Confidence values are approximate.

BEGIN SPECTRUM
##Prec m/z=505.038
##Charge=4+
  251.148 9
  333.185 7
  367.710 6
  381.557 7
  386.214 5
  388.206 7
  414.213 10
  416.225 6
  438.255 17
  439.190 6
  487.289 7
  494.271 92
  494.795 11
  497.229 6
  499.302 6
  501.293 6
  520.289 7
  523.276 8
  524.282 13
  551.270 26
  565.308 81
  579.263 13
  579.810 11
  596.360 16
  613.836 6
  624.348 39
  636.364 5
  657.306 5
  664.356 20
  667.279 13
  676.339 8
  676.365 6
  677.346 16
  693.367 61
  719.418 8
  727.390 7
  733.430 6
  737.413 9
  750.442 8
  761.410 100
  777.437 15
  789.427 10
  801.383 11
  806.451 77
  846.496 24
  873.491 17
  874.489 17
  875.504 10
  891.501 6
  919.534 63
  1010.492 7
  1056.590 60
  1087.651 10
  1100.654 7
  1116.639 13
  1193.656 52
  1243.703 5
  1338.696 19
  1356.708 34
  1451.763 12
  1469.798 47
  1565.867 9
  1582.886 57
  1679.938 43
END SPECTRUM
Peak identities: internal HL at 251.148; internal HHL at 388.206; internal IYH at 414.213; internal PLIY at 487.289; y_4+ at 494.271; internal HHLL at 501.293; y_9-NH3++ at 520.289; internal IYHH at 551.270; y_5+ at 565.308; internal PLIYH at 624.348; y_6-NH3+ at 676.339; y_6+ at 693.367; internal PLIYHH at 761.410; y_7-NH3+ at 789.427; y_7+ at 806.451; y_8+ at 919.534; y_9+ at 1056.590; y_10+ at 1193.656; y_11+ at 1356.708; y_12+ at 1469.798; y_13-NH3+ at 1565.867; y_13+ at 1582.886; y_14+ at 1679.938
Peptide matches:
- [Glu->pyro-Glu]-ELLPLIYHHLLQAGYVR: 0.60
Observed mass: 2016.123 Da

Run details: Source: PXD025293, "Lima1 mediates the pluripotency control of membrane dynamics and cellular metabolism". The sample comes from Mus musculus. Conditions of this sample: treatment: proximity-dependent biotinylation of Lima1 interactors; extract: anti-biotin antibody enrichment of biotinylated peptides. Proteolysis: trypsin. Spectra were acquired on timsTOF Pro. Note that fragments of known charge are reported as if singly charged.